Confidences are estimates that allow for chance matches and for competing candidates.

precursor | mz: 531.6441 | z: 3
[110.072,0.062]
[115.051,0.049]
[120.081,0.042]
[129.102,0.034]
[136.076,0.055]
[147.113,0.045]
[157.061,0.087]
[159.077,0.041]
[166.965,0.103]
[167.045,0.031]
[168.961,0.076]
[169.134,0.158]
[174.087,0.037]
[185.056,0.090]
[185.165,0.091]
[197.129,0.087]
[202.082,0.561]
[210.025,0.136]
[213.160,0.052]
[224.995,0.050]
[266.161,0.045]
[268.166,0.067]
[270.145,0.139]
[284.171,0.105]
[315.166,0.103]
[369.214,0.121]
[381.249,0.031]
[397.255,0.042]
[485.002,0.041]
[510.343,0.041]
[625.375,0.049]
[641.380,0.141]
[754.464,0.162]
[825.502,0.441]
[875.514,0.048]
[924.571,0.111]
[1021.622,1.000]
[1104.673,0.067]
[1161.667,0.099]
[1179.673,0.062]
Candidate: SNIVGTPVALMLLHK, 99%
Theoretical neutral mass: 1591.9120 Da; Precursor error: -0.9 ppm; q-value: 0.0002; Protein: Tetrahydrofolate dehydrogenase/cyclohydrolase, NAD(P)binding domain containing protein (ACA1_187720, L8GS91)
Fragment annotation:
[110.072,0.062] Imm-H
[115.051,0.049] none
[120.081,0.042] none
[129.102,0.034] y1-H2O+
[136.076,0.055] none
[147.113,0.045] y1+
[157.061,0.087] none
[159.077,0.041] internal GT
[166.965,0.103] none
[167.045,0.031] none
[168.961,0.076] none
[169.134,0.158] internal PV-CO
[174.087,0.037] a2+
[185.056,0.090] b2-NH3+
[185.165,0.091] internal IV-CO
[197.129,0.087] internal PV
[202.082,0.561] b2+
[210.025,0.136] none
[213.160,0.052] internal IV
[224.995,0.050] none
[266.161,0.045] y2-H2O+
[268.166,0.067] internal PVA
[270.145,0.139] none
[284.171,0.105] y2+
[315.166,0.103] b3+
[369.214,0.121] internal TPVA
[381.249,0.031] internal PVAL
[397.255,0.042] y3+
[485.002,0.041] none
[510.343,0.041] y4+
[625.375,0.049] internal PVALML
[641.380,0.141] y5+
[754.464,0.162] y6+
[825.502,0.441] y7+
[875.514,0.048] none
[924.571,0.111] y8+
[1021.622,1.000] y9+
[1104.673,0.067] none
[1161.667,0.099] none
[1179.673,0.062] none

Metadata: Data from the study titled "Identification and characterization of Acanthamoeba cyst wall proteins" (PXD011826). This one is from Acanthamoeba castellanii str. Neff. Sample details: strain: Neff; material: purified mature cyst walls. Proteins were proteolysed with trypsin.